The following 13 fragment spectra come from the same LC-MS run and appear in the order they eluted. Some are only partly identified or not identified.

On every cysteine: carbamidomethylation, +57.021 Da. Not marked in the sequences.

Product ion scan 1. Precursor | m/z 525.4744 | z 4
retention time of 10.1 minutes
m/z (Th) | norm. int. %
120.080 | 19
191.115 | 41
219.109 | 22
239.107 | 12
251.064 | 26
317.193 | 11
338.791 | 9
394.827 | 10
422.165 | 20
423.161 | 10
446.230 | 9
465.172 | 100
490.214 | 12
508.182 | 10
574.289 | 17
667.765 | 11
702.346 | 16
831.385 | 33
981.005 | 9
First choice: DTPYEGWM(ox)NGTAGEDPTNK (45%)
Peaks accounted for: y5 at 574.289, y8 at 831.385

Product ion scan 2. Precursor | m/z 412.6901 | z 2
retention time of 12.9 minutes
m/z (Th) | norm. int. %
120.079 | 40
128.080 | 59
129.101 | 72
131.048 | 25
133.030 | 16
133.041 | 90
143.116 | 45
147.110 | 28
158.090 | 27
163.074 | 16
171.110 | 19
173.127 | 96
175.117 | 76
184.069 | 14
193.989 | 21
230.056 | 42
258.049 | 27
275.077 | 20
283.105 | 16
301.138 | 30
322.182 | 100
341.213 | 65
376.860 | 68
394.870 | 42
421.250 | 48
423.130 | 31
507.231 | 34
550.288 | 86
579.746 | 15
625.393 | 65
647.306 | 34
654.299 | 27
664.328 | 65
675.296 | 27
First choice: none found

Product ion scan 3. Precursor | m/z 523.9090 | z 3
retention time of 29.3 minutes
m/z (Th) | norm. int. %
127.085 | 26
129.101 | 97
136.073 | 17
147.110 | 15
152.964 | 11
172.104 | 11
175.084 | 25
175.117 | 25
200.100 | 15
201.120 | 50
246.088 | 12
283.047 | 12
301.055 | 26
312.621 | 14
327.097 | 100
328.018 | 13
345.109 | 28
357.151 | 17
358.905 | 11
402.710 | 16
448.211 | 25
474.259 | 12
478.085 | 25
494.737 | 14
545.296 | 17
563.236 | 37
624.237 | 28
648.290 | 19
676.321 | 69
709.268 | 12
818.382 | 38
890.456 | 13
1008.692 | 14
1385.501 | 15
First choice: QGYQM(ox)MAAQAAQQK (70%); alternatively QGYQMM(ox)AAQAAQQK (20%)
Peaks accounted for for the leading candidate: y1-H2O at 129.101, imm Y at 136.073, y1 at 147.110, y4 at 474.259, y5 at 545.296, b5 at 624.237

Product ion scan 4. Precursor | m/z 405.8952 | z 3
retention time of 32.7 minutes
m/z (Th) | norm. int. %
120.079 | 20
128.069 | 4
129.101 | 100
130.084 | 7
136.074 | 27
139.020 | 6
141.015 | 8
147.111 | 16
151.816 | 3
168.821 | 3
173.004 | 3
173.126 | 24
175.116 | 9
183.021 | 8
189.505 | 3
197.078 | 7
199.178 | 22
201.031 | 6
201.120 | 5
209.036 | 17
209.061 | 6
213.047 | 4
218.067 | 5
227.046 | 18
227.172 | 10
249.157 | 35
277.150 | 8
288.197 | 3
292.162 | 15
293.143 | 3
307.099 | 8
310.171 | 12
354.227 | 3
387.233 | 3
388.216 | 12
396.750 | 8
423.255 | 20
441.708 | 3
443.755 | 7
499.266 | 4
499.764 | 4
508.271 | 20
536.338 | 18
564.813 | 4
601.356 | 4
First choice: SLEEREALLR (90%)
Matched intensity: 16%
Peaks accounted for: a2 at 173.126, y1 at 175.116, b2 at 201.120, y2 at 288.197, y7++ at 443.755, y8-H2O++ at 499.266, y8-NH3++ at 499.764, y8++ at 508.271, y9++ at 564.813, y5 at 601.356

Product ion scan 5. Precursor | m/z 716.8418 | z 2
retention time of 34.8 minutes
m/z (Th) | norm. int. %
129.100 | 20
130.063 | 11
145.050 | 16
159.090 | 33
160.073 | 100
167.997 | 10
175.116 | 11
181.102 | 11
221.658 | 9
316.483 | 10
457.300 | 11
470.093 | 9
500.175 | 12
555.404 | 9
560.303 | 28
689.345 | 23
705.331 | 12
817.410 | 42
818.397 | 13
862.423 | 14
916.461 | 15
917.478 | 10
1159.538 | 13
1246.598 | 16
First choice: no reliable match

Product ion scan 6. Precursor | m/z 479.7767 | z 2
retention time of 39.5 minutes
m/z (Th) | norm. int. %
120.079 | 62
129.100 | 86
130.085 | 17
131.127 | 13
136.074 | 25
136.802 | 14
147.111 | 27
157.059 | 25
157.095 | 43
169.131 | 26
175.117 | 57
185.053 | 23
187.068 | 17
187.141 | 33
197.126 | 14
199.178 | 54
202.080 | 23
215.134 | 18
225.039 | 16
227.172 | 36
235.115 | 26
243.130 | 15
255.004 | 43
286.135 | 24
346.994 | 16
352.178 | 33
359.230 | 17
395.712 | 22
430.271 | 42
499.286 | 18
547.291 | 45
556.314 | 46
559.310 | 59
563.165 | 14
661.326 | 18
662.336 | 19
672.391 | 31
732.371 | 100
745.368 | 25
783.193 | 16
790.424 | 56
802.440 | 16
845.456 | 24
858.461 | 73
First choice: ILANPAGFR (75%)
Peaks accounted for: imm F at 120.079, y1 at 175.117, a2 at 199.178, b2 at 227.172, y5 at 547.291, y6 at 661.326, y7 at 732.371, y8 at 845.456

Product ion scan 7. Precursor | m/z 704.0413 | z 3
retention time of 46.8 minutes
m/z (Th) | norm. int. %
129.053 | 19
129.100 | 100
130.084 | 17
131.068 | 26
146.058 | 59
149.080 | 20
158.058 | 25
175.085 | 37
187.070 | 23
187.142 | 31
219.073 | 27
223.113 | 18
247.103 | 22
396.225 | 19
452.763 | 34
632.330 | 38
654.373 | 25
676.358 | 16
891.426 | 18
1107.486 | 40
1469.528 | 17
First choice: KVLGHQQLVSECVEQLSR (60%)
Peaks accounted for: b7++ at 396.225, b8++ at 452.763, y5 at 632.330, y7 at 891.426

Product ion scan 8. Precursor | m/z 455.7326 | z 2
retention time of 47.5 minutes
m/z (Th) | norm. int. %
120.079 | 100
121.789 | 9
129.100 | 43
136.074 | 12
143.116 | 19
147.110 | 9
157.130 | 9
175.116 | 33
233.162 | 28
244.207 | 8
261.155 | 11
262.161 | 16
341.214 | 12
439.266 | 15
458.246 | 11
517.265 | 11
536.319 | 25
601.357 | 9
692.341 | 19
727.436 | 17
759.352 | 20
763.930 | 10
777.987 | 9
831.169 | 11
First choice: unknown

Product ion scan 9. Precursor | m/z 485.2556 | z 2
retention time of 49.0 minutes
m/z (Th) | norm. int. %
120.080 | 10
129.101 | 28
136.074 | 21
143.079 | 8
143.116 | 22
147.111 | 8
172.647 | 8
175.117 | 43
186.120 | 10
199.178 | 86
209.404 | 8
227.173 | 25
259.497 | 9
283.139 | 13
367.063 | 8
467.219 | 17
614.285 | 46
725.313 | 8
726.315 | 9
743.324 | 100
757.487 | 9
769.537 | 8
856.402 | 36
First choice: LLEFYER (75%)
Peaks accounted for: imm F at 120.080, imm Y at 136.074, y1 at 175.117, a2 at 199.178, b2 at 227.173, y3 at 467.219, y4 at 614.285, y5-H2O at 725.313, y5 at 743.324, y6 at 856.402

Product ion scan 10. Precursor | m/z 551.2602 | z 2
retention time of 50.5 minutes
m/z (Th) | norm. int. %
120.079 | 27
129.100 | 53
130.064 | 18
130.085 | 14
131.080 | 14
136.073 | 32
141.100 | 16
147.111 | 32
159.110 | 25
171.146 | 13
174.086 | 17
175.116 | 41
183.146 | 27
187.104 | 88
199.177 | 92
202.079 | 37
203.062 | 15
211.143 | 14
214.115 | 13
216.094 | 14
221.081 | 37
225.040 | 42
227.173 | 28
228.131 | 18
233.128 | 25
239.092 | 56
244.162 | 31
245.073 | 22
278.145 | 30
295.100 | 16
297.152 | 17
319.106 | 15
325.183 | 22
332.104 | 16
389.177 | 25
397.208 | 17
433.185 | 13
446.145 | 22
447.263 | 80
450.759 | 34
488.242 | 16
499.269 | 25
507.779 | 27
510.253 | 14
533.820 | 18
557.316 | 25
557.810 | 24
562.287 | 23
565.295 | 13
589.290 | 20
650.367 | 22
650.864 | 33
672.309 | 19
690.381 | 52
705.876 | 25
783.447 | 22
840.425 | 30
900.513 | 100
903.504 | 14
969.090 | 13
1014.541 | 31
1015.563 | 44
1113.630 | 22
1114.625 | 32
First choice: none found

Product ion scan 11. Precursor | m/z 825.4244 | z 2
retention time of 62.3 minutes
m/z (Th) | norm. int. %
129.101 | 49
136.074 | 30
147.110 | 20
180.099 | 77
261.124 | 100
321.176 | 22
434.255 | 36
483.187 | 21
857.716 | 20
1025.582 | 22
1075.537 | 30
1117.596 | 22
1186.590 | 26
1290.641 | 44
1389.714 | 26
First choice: IM(ox)VSQADDVAGIISSK (90%)
Matched intensity: 65%
Peaks accounted for: y1-H2O at 129.101, y1 at 147.110, b2 at 261.124, y3 at 321.176, y4 at 434.255, y11 at 1075.537, y12-NH3 at 1186.590, y13 at 1290.641, y14 at 1389.714

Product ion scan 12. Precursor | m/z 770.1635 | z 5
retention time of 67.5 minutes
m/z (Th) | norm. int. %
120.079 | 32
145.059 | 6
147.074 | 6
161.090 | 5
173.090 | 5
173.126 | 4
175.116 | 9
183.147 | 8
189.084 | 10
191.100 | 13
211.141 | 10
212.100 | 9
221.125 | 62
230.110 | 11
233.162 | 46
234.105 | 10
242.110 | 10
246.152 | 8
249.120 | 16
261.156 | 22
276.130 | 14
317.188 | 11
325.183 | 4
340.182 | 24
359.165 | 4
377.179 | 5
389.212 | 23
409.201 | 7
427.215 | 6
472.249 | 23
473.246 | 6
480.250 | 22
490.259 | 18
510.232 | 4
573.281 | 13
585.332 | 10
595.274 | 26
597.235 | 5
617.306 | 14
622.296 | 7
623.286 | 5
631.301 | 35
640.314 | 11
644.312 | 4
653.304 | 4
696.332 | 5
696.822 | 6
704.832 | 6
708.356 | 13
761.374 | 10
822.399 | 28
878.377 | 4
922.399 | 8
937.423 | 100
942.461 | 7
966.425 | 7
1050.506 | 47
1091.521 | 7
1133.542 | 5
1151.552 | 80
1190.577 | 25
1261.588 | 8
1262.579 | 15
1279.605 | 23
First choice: unknown

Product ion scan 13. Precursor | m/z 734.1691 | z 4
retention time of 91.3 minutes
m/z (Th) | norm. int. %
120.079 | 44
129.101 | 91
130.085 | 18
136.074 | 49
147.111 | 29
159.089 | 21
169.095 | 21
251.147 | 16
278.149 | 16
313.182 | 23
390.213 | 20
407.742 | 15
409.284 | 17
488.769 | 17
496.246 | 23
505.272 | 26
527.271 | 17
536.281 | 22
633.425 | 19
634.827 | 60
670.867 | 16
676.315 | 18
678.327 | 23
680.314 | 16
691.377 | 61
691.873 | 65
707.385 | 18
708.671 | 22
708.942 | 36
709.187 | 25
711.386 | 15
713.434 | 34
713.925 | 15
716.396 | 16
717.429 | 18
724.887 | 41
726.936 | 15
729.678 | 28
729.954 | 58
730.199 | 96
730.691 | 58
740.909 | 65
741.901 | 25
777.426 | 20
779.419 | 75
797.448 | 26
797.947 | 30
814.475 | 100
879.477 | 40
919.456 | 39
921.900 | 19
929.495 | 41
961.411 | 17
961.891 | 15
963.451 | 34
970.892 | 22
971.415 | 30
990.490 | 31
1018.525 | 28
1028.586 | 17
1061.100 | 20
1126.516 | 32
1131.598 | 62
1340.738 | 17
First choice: VALRNDSYVLHLVLPSKVDPLVNLMK (99%)
Matched intensity: 46%
Peaks accounted for: y1-H2O at 129.101, y1-NH3 at 130.085, imm Y at 136.074, y1 at 147.111, y2 at 278.149, int(PSK) at 313.182, y7++ at 407.742, y4 at 505.272, b11++ at 634.827, y12++ at 670.867, b12++ at 691.377, b12++ M+1 at 691.873, b19+++ at 707.385, y6 at 717.429, b13++ at 740.909, b21+++ at 777.426, b14++ at 797.448, b14++ M+1 at 797.947, y7 at 814.475, b8 at 919.456, y8 at 929.495, b9 at 1018.525, y9 at 1028.586, b10 at 1131.598, y12 at 1340.738

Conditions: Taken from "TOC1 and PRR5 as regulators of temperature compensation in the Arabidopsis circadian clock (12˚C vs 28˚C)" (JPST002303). Sample source (organism): Arabidopsis thaliana. Enzyme: trypsin. Instrument: Orbitrap Exploris 480, HCD.